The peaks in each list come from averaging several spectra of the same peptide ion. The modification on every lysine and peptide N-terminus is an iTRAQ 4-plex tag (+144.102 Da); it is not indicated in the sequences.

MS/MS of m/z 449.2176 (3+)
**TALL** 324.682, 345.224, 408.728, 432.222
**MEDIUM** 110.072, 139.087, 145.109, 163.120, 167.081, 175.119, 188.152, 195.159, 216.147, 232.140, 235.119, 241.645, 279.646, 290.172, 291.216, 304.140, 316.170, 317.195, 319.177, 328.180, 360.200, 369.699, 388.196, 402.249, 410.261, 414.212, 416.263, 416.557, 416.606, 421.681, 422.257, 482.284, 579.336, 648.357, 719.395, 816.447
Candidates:
1. ATDPAS(+79.97)PHIGR: 99%
Modifications: phosphorylation on S6; Formula: C51[13C]3H89N17[15N]O20P; Share of listed intensity explained: 72%; Backbone bonds with an ion: 8 of 10; Species: Mus musculus; Residues the ladder does not order: P4-S6
Fragment annotation:
175.119	y_1
232.140	y_2
345.224	y_3
482.284	y_4
241.645	y_4++
579.336	y_5
290.172	y_5++
216.147	b_1
317.195	b_2
432.222	b_3
648.357	y_6-H3PO4
324.682	y_6-H3PO4++
719.395	y_7-H3PO4
360.200	y_7-H3PO4++
816.447	y_8-H3PO4
408.728	y_8-H3PO4++
414.212	b_3-H2O
188.152	a_1
416.557	parent-H3PO4+++
235.119	internal-PH
110.072	Imm-H
145.109	tag ion

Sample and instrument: The analysed material came from Mus musculus. Method used for fragmentation: HCD.